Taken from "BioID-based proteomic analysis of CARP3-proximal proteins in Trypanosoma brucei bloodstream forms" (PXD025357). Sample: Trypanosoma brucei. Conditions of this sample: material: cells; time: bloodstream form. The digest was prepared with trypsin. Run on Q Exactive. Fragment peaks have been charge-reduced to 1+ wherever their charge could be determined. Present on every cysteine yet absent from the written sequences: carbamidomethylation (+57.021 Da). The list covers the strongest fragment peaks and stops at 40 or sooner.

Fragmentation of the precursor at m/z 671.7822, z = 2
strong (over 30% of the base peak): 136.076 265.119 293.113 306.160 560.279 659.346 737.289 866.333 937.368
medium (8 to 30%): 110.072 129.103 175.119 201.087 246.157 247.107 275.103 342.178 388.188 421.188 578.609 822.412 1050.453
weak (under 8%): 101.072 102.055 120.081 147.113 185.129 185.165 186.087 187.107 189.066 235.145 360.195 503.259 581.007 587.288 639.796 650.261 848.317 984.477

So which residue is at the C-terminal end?
Arginine (R).

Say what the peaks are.
- 175.119: y1 +R
- 306.160: y2 +M
- 421.188: y3 +D
- 650.261: y5 +ND
- 737.289: y6 +S
- 866.333: y7 +E
- 937.368: y8 +A
- 1050.453: y9 +I
- 293.113: b2 +EY
- 848.317: y7-H2O
- 275.103: b2-H2O
- 388.188: b3-H2O
- 102.055: a1
- 265.119: a2
- 185.129: IA internal
- 201.087: AE internal
- 136.076: immonium Y

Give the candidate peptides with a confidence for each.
{"EYIAESNDDMR": "99%"}

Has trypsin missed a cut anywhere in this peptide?
Zero missed sites.

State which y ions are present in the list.
y1, y2, y3, y5, y6, y7, y8 and y9.

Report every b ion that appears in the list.
b2.

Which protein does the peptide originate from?
Uncharacterized protein (Tb09.160.5530, Q38EJ5), residues 220 to 230.